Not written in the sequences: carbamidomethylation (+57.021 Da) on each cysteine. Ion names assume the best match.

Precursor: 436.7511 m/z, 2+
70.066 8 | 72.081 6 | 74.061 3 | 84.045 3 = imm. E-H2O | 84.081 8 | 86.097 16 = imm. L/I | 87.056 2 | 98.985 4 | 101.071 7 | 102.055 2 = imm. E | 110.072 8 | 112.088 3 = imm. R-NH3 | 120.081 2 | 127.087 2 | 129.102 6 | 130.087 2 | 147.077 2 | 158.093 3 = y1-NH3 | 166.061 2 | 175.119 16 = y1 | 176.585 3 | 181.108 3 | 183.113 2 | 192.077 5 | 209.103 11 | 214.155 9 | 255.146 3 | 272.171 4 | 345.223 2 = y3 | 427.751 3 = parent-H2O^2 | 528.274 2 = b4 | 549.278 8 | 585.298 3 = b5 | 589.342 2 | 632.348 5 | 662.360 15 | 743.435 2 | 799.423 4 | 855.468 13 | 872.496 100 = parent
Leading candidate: RIEEGIR (fairly high)
PTMs: none
Molecular formula: C36H65N13O12
Monoisotopic mass: 871.4876 Da
Bond coverage: 3 of 6
From protein: RNA polymerase sigma factor RpoD (rpoD, P26480)
Organism: Pseudomonas aeruginosa
Precursor neutral mass: 871.488 Da
Order taken from the database: R1-E4

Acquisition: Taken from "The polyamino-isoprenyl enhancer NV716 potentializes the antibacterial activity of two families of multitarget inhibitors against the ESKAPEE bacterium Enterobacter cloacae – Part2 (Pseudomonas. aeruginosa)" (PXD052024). Origin (species): Pseudomonas aeruginosa BWHPSA046. Conditions of this sample: strain: PAO1; material: total cell lysate; extract: streptavidin enrichment of desthiobiotin-clicked proteins. Protein digestion was performed with trypsin. Spectra from Q Exactive Plus. The peak lists were processed by MaxQuant, which moves fragments of known charge to their 1+ m/z.